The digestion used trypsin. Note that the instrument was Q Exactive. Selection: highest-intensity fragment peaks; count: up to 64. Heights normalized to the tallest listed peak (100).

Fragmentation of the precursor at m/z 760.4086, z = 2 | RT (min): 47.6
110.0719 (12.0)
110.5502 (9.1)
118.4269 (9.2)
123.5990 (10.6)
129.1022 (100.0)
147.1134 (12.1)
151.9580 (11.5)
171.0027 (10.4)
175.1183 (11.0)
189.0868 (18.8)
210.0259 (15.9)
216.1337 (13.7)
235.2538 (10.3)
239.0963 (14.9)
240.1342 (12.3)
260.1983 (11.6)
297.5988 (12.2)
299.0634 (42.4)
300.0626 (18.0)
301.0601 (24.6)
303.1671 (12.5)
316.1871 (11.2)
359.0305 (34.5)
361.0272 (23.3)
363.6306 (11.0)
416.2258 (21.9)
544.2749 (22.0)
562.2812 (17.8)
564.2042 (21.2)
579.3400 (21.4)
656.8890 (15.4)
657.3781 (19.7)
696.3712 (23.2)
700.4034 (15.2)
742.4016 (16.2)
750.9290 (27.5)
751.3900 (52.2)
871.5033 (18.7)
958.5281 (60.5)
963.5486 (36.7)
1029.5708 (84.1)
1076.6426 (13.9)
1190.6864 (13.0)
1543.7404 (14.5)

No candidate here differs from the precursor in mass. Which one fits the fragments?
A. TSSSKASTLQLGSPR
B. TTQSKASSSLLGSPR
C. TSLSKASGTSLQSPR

Candidate A, TSSSKASTLQLGSPR.

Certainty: very high
Peak identities: 175.1183 [y1]; 189.0868 [b2]; 303.1671 [internal SSK]; 416.2258 [y4]; 544.2749 [b6-H2O]; 562.2812 [b6]; 579.3400 [y11^2+]; 657.3781 [y6]; 751.3900 [prec-H2O^2+]; 871.5033 [y8]; 958.5281 [y9]; 1029.5708 [y10]